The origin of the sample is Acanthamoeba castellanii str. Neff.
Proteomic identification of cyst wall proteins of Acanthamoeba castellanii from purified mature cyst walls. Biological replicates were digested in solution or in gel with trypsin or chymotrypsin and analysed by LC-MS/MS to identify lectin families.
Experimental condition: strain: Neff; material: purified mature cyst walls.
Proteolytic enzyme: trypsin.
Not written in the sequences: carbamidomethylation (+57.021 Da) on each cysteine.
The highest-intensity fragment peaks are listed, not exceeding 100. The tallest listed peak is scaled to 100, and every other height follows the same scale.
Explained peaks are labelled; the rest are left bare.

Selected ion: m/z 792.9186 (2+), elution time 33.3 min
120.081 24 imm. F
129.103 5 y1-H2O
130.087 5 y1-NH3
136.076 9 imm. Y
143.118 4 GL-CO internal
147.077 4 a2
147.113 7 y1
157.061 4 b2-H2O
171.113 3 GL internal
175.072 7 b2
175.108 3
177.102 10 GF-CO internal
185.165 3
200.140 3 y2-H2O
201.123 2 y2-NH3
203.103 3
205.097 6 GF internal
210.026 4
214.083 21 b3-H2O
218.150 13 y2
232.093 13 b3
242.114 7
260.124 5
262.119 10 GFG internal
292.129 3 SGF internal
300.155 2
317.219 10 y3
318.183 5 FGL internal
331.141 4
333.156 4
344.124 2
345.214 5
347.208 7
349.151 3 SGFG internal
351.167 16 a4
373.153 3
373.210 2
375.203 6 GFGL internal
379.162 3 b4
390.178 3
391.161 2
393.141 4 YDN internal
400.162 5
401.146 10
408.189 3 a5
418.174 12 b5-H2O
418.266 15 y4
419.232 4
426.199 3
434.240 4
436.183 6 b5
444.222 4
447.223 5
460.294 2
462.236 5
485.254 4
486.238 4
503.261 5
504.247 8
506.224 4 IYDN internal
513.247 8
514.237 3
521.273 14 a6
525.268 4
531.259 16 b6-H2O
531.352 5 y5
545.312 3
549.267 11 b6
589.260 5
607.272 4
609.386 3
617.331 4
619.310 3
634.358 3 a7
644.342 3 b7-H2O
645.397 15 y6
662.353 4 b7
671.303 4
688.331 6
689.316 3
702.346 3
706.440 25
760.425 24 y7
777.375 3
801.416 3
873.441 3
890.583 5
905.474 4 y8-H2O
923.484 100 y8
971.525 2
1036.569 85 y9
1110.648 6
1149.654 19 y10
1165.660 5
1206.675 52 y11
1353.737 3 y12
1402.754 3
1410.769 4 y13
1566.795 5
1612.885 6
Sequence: SSGFGLIYDNLTVAK, 0.99
Monoisotopic mass: 1583.8195 Da
Precursor error: +2.0 ppm
Share of listed intensity explained: 72%
From protein: 40S ribosomal protein S24 (ACA1_069330, L8HCS6)
Order not fixed by the main ion series: none
Probably mixed in: TTGIVLDSGDGVTHTVPIYEGYALPHAILR/4 at m/z 792.17, with 203.103 -> b2, 260.124 -> b3, 373.210 -> b4, 609.386 -> y5, 706.440 -> y6, 1110.648 -> y10, 1402.754 -> y12, 1612.885 -> y14